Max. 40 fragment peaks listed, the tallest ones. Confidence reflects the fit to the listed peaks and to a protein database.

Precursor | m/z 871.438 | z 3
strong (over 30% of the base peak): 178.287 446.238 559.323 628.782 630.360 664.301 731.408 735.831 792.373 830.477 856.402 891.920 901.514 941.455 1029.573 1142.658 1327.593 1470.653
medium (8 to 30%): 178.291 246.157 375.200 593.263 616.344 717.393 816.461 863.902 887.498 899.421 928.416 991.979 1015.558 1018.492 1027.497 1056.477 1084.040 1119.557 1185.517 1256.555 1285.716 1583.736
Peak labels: 375.200 [y3 +E[Methyl]GR], 446.238 [y4 +A], 559.323 [y5 +I], 630.360 [y6 +A], 731.408 [y7 +T], 830.477 [y8 +V], 901.514 [y9 +A], 1029.573 [y10 +Q], 1142.658 [y11 +L], 1285.716 [y12 +E[Methyl]], 928.416 [b7], 1056.477 [b8 +Q], 1185.517 [b9 +E], 593.263 [b9 2+], 1256.555 [b10 +A], 628.782 [b10 2+], 1327.593 [b11 +A], 664.301 [b11 2+], 1470.653 [b12 +E[Methyl]], 735.831 [b12 2+], 1583.736 [b13 +L], 792.373 [b13 2+], 856.402 [b14 2+ +Q], 891.920 [b15 2+ +A], 941.455 [b16 2+ +V], 991.979 [b17 2+ +T], 1027.497 [b18 2+ +A], 1084.040 [b19 2+ +I], 1119.557 [b20 2+ +A], 1018.492 [b18-H2O 2+]
Likeliest peptide: ERQEQQEQEAAE[Methyl]LQAVTAIAE[Methyl]GR 50%; alternatively ERQEQQEQEAAE[Methyl]LQAVTAIAEGR[Methyl] 40%
Too few site-determining ions to place the modification firmly.
Source protein: DNA-directed RNA polymerase subunit omega (rpoZ, P0A802) | Protein's organism: Escherichia coli | Neutral mass: 2611.292 Da

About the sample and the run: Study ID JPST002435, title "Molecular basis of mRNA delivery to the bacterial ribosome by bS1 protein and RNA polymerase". The sample was prepared from Escherichia coli. The sample: fraction: peptide SEC fraction 8. Enzyme used for proteolysis: trypsin. Instrument: Orbitrap Fusion Lumos; fragmentation: HCD.